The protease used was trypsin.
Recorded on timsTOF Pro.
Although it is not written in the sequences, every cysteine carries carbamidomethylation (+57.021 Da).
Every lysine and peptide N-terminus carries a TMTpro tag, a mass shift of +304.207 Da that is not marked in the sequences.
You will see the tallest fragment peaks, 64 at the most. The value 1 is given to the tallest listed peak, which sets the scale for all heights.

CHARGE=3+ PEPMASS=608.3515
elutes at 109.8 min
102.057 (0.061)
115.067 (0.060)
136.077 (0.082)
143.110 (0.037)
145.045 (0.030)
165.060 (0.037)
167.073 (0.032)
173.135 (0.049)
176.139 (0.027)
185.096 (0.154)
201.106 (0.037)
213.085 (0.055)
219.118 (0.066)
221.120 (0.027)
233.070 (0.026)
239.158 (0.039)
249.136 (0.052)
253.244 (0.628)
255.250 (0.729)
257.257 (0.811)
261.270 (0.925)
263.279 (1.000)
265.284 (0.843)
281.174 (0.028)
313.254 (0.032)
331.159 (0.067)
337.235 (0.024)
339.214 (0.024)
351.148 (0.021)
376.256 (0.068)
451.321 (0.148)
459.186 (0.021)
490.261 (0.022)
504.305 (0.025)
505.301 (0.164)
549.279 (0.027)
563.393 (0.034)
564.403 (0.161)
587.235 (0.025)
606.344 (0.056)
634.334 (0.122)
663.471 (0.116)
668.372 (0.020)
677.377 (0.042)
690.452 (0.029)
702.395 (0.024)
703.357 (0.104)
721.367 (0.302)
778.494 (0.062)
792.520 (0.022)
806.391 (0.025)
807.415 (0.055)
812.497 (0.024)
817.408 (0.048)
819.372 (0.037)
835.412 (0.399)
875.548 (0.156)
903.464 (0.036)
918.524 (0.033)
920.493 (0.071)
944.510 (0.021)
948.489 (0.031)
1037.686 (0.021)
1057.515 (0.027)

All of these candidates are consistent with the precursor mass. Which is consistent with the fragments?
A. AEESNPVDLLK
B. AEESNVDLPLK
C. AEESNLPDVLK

C (AEESNLPDVLK). The number of matched b and y ions is 8 for A, 7 for B and 11 for C.

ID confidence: 99%
Interpreted peaks: 376.256 [b1]; 451.321 [y1]; 505.301 [b2]; 564.403 [y2]; 606.344 [a3]; 634.334 [b3]; 663.471 [y3]; 703.357 [b4-18]; 721.367 [b4]; 778.494 [y4]; 807.415 [a5]; 817.408 [b5-18]; 835.412 [b5]; 875.548 [y5]; 920.493 [a6]; 948.489 [b6]